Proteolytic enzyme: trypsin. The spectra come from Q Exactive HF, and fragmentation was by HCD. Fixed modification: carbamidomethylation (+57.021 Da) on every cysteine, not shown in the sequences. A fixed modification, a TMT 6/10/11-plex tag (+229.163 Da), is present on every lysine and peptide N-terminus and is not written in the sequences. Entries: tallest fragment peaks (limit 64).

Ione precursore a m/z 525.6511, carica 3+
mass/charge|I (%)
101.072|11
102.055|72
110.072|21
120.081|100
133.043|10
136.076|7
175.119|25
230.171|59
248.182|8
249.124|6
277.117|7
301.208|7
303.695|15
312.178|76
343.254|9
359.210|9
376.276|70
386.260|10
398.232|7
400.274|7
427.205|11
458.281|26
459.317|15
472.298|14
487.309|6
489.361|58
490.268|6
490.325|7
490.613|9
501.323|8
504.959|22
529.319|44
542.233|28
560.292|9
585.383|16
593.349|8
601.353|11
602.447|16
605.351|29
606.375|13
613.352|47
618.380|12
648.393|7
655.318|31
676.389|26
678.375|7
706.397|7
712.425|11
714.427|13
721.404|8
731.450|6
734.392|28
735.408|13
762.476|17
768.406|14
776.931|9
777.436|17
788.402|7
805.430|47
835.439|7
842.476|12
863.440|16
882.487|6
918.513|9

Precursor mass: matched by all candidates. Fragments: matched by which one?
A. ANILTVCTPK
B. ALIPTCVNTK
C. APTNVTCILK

C
Matched b and y ions by option: 3 for A, 2 for B and 7 for C.

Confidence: almost certain
Peak identities: C(cam) immonium (133.043), cleaved tag (230.171), b1 (301.208), y1 (376.276), y2 (489.361), y3 (602.447), b4 (613.352), b5 (712.425), y4 (762.476)